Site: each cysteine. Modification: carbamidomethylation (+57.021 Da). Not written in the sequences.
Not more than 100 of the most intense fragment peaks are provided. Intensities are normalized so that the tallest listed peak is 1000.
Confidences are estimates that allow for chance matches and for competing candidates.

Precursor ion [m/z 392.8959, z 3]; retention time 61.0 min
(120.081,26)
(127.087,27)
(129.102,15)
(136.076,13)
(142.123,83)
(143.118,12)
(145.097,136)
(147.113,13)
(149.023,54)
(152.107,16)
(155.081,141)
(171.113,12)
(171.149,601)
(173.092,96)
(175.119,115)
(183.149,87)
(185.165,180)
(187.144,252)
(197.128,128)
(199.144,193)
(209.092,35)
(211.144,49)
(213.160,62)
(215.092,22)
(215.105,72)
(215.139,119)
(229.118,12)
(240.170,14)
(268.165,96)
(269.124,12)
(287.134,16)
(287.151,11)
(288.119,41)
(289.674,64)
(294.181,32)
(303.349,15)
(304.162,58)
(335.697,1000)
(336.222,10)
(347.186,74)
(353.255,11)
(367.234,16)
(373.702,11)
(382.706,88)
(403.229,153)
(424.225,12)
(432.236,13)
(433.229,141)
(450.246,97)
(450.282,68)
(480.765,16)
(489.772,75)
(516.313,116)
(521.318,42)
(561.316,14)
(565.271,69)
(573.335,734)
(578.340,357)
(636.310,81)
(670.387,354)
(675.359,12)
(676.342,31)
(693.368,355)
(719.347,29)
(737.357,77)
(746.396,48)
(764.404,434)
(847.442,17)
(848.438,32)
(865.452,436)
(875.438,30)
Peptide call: VVITADGAFRK
Probability: 99%
Next best: -
Modifications: none; Chemical formula: C53H89N15O15; Monoisotopic mass: 1175.6663 Da; Precursor error: -0.3 ppm; Explained intensity: 40%; Cleavages seen: 8 of 10; Protein match: Acetyl-coenzyme A synthetase (acsA, B9L9V3); Residues: 179-189; Stretches of unproven order: F9-R10
Peak annotations: [(147.113, "y1+"), (450.282, "y3+"), (521.318, "y4+"), (578.340, "y5+"), (289.674, "y5++"), (693.368, "y6+"), (347.186, "y6++"), (764.404, "y7+"), (382.706, "y7++"), (865.452, "y8+"), (433.229, "y8++"), (489.772, "y9++"), (199.144, "b2+"), (129.102, "y1-H2O+"), (561.316, "y5-NH3+"), (675.359, "y6-H2O+"), (676.342, "y6-NH3+"), (746.396, "y7-H2O+"), (373.702, "y7-H2O++"), (847.442, "y8-H2O+"), (424.225, "y8-H2O++"), (480.765, "y9-H2O++"), (171.149, "a2+"), (288.119, "int TAD"), (432.236, "int GAFR"), (120.081, "imm. F")]
Further peaks fit a co-eluting peptide: LPGIVER, 2+, precursor 392.24. Ions: y1+ 175.119, b2+ 211.144, b3+ 268.165, y2+ 304.162, y3+ 403.229, y4+ 516.313, y5+ 573.335, y6+ 670.387

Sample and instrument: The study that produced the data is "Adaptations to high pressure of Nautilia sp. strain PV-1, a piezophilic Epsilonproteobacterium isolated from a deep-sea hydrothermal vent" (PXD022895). Source organism: Nautilia sp. PV-1. Cells lysed in Laemmli buffer with sonication and urea, SDS-PAGE gel bands trypsin-digested, peptides desalted on a precolumn and separated on a 75 µm nano column; label-free spectral counting on Q Exactive HF with nanoelectrospray. Experimental condition: strain: PV-1; material: cells; genome: NZ_CP026530. Proteolytic enzyme: trypsin. Spectrometer: Q Exactive HF.